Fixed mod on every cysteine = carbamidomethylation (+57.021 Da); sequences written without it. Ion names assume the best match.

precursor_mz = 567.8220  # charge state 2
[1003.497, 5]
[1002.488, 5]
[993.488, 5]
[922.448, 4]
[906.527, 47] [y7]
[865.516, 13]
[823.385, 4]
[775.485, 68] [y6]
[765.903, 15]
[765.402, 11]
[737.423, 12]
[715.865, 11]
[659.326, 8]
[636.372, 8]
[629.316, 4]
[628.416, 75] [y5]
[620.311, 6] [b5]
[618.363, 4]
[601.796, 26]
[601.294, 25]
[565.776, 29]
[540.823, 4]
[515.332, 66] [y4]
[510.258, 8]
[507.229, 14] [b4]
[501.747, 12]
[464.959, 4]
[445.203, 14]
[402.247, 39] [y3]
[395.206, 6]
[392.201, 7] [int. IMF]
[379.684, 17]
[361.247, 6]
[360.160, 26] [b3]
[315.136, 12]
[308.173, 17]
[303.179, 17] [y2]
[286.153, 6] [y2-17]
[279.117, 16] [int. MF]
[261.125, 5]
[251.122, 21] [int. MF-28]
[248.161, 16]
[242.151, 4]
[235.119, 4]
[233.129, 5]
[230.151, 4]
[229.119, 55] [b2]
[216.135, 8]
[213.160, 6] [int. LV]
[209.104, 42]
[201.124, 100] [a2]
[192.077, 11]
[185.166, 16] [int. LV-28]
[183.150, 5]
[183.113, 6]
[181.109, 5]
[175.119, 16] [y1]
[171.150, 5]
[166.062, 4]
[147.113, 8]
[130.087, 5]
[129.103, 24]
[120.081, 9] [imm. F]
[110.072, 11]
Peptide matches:
1. DIMFLLVQR (99%)
Calculated monoisotopic mass: 1133.6267 Da; Error: +2.4 ppm; Bonds covered: 7 of 8; Source protein: Ubiquitin carboxyl-terminal hydrolase 39 (USP39, Q53GS9); Position in protein: 268-276; Precursor neutral mass: 1133.629 Da

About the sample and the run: This sample is of Homo sapiens origin. Fragment ions were generated by HCD.